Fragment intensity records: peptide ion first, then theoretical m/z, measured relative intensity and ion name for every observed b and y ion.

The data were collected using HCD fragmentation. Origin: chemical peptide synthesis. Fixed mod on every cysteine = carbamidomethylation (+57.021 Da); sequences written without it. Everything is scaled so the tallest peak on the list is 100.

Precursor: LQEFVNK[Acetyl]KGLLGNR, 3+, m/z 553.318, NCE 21
* 242.150;20 b2
* 346.183;2 y3
* 371.193;4 b3
* 459.267;3 y4
* 521.312;6 y9^2
* 570.846;6 y10^2
* 600.343;2 b10^2
* 629.373;3 y6
* 644.380;17 y11^2
* 656.885;1 b11^2
* 708.902;100 y12^2
* 772.931;8 y13^2

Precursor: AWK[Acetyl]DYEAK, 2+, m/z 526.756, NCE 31
* 147.113;12 y1
* 218.150;21 y2
* 258.124;29 b2
* 347.193;9 y3
* 398.198;5 y6^2
* 428.229;8 b3
* 491.237;25 y7^2
* 510.256;20 y4
* 543.256;2 b4
* 625.283;40 y5
* 795.388;100 y6
* 835.362;2 b6
* 981.468;4 y7

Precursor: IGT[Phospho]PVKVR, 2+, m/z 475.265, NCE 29
* 171.113;10 b2
* 175.119;12 y1
* 274.187;8 y2
* 299.705;30 y5^2
* 352.127;27 b3
* 390.212;3 y6^2
* 402.282;16 y3
* 418.723;20 y7^2
* 501.351;11 y4
* 598.404;100 y5
* 676.343;2 b6
* 836.439;7 y7